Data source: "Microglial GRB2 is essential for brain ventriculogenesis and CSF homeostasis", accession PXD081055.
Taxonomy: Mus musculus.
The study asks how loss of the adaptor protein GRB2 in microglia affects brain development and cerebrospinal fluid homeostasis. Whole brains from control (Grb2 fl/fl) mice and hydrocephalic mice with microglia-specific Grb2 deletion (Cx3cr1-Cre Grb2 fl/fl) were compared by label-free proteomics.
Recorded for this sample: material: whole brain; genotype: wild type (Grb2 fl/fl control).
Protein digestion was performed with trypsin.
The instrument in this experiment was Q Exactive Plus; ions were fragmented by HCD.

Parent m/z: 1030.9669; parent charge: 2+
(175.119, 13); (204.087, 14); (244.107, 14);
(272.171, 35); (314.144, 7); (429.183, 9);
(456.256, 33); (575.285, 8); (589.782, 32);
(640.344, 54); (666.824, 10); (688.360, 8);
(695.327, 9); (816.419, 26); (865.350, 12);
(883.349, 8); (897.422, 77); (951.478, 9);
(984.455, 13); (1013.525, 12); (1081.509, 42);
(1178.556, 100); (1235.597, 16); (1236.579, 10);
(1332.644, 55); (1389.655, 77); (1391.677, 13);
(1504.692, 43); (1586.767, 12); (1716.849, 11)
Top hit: GWGQQDGPGPPSPC[Carbamidomethyl]PSPSPR, secure, 99%
Modifications: carbamidomethylation on C14; Formula: C88H129N27O29S; Precursor error: +1.1 ppm; Matched intensity: 83%; Bonds covered: 14 of 19; Protein: Capping protein, Arp2/3 and myosin-I linker protein 2 (Carmil2, Q3V3V9); Taxon: Mus musculus; Measured neutral mass: 2059.919 Da; Order not fixed by the main ion series: G1-W2, G3-Q4, P13-C14, P15-S16, P17-S18
Peak identities:
(175.119, 13) <y1+>; (204.087, 14) <?>; (244.107, 14) <b2+>;
(272.171, 35) <y2+>; (314.144, 7) <internal GQQ>; (429.183, 9) <b4+>;
(456.256, 33) <y4+>; (575.285, 8) <?>; (589.782, 32) <y11++>;
(640.344, 54) <y6+>; (666.824, 10) <y13++>; (688.360, 8) <?>;
(695.327, 9) <y14++>; (816.419, 26) <?>; (865.350, 12) <b9-H2O+>;
(883.349, 8) <?>; (897.422, 77) <y8+>; (951.478, 9) <?>;
(984.455, 13) <y9+>; (1013.525, 12) <?>; (1081.509, 42) <y10+>;
(1178.556, 100) <y11+>; (1235.597, 16) <y12+>; (1236.579, 10) <?>;
(1332.644, 55) <y13+>; (1389.655, 77) <y14+>; (1391.677, 13) <?>;
(1504.692, 43) <y15+>; (1586.767, 12) <?>; (1716.849, 11) <?>